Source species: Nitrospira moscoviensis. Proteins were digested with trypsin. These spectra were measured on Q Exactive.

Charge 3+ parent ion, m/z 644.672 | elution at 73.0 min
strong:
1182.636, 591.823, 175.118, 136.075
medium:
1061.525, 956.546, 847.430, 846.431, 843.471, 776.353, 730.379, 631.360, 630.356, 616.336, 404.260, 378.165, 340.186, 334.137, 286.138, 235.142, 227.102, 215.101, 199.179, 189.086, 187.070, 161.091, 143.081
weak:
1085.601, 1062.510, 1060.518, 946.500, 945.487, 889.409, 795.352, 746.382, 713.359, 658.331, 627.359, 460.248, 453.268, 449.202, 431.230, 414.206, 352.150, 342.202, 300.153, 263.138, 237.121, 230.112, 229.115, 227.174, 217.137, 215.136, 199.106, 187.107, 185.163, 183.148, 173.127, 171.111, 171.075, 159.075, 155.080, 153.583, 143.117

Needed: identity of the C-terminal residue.
Arginine, i.e. R.

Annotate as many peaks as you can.
136.075 imm(Y)
159.075 int. DA-CO
161.091 a2
171.075 b2-H2O
175.118 y1
187.070 int. DA
187.107 int. VD-CO
189.086 b2
199.106 int. PE-CO
215.101 int. VD
227.102 int. PE
235.142 int. YV-CO
263.138 int. YV
286.138 int. VDA
300.153 int. DAL
334.137 b3-H2O
340.186 int. LPE
352.150 b3
378.165 int. YVD
404.260 y3
449.202 int. YVDA
453.268 int. LPEL
591.823 y10 2+
616.336 y5
713.359 y6-NH3
730.379 y6
843.471 y7
956.546 y8
1085.601 y9
1182.636 y10

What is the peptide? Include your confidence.
STYVDALPELINPDTKR
Chance of being right: 0.99
Probable second peptide in the scan: ILDVTDGLGLDR, charge 2, m/z 643.85; its peaks: b2 227.174, b3 342.202, y4 460.248, y6 630.356, y8 846.431, y10 1060.518